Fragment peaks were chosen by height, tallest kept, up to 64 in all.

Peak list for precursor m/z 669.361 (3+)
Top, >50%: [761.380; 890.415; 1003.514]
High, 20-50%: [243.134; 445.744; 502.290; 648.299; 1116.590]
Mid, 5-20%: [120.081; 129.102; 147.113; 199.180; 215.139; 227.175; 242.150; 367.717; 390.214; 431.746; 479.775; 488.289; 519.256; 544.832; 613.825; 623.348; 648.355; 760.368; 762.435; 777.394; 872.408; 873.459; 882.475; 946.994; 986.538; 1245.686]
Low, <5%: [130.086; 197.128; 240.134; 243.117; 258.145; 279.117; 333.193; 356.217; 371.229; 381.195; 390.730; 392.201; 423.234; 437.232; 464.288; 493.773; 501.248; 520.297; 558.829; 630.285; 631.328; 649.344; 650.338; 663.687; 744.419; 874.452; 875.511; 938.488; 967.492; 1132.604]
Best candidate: IEKMFLQLLEIEEGWK (prob. 99%)
Modifications: none; Formula: C94H148N20O26S; Backbone bonds with an ion: 13 of 15
Fragment matches:
m/z 120.08: immonium F
m/z 129.10: y(1)-H2O
m/z 130.09: y(1)-NH3
m/z 147.11: y(1)
m/z 199.18: LL-CO internal
m/z 215.14: a(2)
m/z 227.18: LL internal
m/z 240.13: EK-H2O internal
m/z 242.15: LQ internal
m/z 243.13: b(2)
m/z 258.15: EK internal
m/z 279.12: MF internal
m/z 333.19: y(2)
m/z 356.22: LLE internal
m/z 371.23: b(3)
m/z 381.20: y(6)++
m/z 390.21: y(3)
m/z 392.20: MFL internal
m/z 437.23: b(7)-NH3++
m/z 445.74: b(7)++
m/z 493.77: b(8)-NH3++
m/z 501.25: y(4)-H2O
m/z 502.29: b(8)++
m/z 519.26: y(4)
m/z 520.30: KMFL internal
m/z 558.83: b(9)++
m/z 613.83: y(10)-H2O++
m/z 623.35: b(10)++
m/z 630.29: y(5)-H2O
m/z 631.33: b(5)-H2O
m/z 648.30: y(5)
m/z 649.34: b(5)
m/z 663.69: precursor-NH3+++
m/z 744.42: b(12)++
m/z 761.38: y(6)
m/z 872.41: y(7)-H2O
m/z 873.46: b(7)-NH3
m/z 882.48: y(14)++
m/z 938.49: y(15)-NH3++
m/z 946.99: y(15)++
m/z 986.54: b(8)-NH3
m/z 1003.51: y(8)
m/z 1116.59: y(9)
m/z 1245.69: b(10)

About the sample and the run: The technique used to fragment the peptides was HCD. Material: synthetic peptides.